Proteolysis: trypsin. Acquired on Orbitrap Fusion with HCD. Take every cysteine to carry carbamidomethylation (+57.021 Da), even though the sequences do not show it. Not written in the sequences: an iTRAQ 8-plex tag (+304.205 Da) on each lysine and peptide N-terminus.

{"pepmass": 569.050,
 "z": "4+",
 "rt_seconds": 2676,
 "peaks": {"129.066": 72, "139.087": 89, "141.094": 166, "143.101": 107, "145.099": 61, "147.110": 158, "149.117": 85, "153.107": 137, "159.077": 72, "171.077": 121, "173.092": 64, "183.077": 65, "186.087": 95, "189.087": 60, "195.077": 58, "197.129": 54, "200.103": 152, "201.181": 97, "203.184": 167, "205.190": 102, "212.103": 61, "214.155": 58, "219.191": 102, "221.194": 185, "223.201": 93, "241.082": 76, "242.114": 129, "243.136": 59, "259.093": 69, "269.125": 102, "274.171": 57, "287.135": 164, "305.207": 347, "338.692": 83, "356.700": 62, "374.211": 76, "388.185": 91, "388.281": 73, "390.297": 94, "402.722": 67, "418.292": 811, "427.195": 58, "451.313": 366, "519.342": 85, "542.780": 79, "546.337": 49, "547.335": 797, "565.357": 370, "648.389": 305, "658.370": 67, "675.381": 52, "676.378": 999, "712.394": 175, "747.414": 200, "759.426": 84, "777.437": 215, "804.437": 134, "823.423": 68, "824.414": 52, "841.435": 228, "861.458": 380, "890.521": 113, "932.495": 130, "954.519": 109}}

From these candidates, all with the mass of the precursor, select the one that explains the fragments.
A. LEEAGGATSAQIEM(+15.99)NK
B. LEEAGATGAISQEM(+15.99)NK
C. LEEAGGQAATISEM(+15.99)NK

Best fit: A

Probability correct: 0.99
Annotation: AG internal (129.066) | SA internal (159.077) | TS-H2O internal (171.077) | AT internal (173.092) | AGG internal (186.087) | TS internal (189.087) | AQ internal (200.103) | EE-H2O internal (241.082) | EE internal (259.093) | SAQ-H2O internal (269.125) | SAQ internal (287.135) | y3^2 (356.700) | a1 (390.297) | b1 (418.292) | y1 (451.313) | a2 (519.342) | b2 (547.335) | y2 (565.357) | a3 (648.389) | b3-H2O (658.370) | b3 (676.378) | y3 (712.394) | b4 (747.414) | y4-CH4SO (777.437) | b5 (804.437) | y4-H2O (823.423) | y4-NH3 (824.414) | y4 (841.435) | b6 (861.458) | y5-CH4SO (890.521) | b7 (932.495) | y5 (954.519)